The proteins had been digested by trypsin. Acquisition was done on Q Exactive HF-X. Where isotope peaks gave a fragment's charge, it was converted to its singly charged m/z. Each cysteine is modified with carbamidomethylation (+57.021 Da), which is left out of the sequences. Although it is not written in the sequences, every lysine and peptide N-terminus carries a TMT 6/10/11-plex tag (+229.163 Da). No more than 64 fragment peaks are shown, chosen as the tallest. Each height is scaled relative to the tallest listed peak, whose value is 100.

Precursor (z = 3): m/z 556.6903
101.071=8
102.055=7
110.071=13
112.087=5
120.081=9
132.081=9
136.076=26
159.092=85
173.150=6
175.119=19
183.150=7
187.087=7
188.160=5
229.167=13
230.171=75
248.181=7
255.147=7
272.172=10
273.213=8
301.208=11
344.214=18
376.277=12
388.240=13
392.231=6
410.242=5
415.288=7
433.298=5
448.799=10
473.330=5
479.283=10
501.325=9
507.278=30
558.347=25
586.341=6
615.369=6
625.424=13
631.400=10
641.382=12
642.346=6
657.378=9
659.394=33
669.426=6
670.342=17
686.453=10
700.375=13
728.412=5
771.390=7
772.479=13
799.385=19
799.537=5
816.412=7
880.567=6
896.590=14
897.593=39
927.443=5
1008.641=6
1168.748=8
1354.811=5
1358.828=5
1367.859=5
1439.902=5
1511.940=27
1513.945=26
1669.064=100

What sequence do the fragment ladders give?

From precursor m/z 556.6903 and charge 3+, the neutral mass comes to 1667.049 Da.

y series, read from the C-terminus, beginning at water plus a proton (19.018):
y1 175.119: +156.101 = R
y2 272.172: +97.053 = P
y4 686.453: +414.281 = possibly G + K(+229.16) (order not shown)
y5 799.537: +113.084 = L/I
y6 896.590: +97.053 = P
y ion 1367.859: +471.269 = an unresolved gap
Intact peptide (MH+) less the final y ion: 300.20 = A with the terminal +229.16

Reading the b ions from the N-terminus, with a proton (1.007) as the start:
b1 301.208: +300.201 = A with the terminal +229.16
b2 388.240: +87.032 = S
b3 501.325: +113.085 = L/I
b4 558.347: +57.022 = G
b5 659.394: +101.047 = T
b6 772.479: +113.085 = L/I

The steps fix ASLGTLPL[gap 414.281]PR, where a mass stands for residues that they leave open. Leu and Ile weigh the same, so both are written L.

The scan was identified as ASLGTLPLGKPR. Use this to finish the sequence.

The gap of 414.281 is GK(+229.16), calculated 414.279.
The peptide's calculated mass is 1667.050 Da.

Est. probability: 99%
Annotation: 112.087 (imm R-17), 175.119 (y1), 230.171 (whole tag), 255.147 (y2-17), 272.172 (y2), 273.213 (a1), 301.208 (b1), 388.240 (b2), 448.799 (y6^2), 473.330 (a3), 501.325 (b3), 558.347 (b4), 625.424 (int. PLGK), 631.400 (a5), 641.382 (b5-18), 659.394 (b5), 669.426 (y4-17), 686.453 (y4), 772.479 (b6), 799.537 (y5), 896.590 (y6), 1367.859 (y11)